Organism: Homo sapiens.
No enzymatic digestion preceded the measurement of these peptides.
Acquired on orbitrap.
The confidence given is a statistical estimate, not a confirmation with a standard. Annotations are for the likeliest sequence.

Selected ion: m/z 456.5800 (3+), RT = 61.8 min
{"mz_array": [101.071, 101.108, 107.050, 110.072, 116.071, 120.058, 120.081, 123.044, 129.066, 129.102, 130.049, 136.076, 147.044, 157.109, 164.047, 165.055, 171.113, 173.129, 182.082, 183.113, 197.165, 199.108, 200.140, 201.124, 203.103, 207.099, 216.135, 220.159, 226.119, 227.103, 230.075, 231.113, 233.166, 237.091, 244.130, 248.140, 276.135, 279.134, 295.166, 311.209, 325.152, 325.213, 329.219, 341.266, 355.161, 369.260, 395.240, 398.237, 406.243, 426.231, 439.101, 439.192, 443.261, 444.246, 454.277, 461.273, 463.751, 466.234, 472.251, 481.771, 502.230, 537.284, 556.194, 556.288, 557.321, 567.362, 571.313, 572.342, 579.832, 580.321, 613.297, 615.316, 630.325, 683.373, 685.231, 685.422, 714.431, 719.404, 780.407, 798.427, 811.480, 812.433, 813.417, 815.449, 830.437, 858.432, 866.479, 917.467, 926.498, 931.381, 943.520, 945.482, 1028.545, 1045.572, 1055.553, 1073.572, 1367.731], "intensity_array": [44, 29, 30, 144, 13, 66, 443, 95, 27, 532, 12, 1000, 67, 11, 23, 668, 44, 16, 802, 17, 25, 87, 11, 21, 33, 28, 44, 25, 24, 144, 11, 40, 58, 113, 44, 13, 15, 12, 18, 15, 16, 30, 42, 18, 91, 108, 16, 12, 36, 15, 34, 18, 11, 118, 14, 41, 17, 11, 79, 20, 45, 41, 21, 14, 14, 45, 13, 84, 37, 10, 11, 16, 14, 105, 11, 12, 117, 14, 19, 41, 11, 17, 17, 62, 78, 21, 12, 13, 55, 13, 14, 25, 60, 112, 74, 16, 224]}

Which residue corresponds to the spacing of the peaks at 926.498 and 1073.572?
gap=147.074; residue=phenylalanine (F); residue mass=147.068

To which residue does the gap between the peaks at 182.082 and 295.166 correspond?
Peak-to-peak difference 113.084; matches leucine or isoleucine (L/I), residue mass 113.084.

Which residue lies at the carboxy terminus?
The residue is tyrosine (Y).

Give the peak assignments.
y_1 +Y 182.082, y_2 +L 295.166, b_2 +KS 216.135, b_3 +L 329.219, b_4 +D 444.246, b_5 +K 572.342, b_8 +PEQ 926.498, b_8++ 463.751, b_9 +F 1073.572, b_9++ 537.284, b_2-NH3 199.108, b_3-H2O 311.209, b_4-H2O 426.231, b_9-H2O 1055.553, a_1 101.108, a_9 1045.572, prec 1367.731, int. SL-CO 173.129, int. SL-H2O 183.113, int. SL 201.124, int. PE 227.103, int. DK 244.130, int. QF-CO 248.140, int. QF 276.135, int. PEQ 355.161, int. PEQF 502.230, int. PEQFL 615.316, immonium Q 101.071, immonium F 120.081, immonium Y 136.076

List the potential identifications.
1. KSLDKPEQFLY (firm)

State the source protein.
Formin-2 (FMN2, Q9NZ56), residues 1429 to 1439.

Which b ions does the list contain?
b2, b3, b4, b5, b8 and b9.

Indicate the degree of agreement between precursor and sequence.
The calculated value is m/z 456.5784, and the resulting error is +3.6 ppm.

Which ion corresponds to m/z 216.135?
m/z 216.135 is due to b_2, that is, the first 2 residues (KS), charge 1+.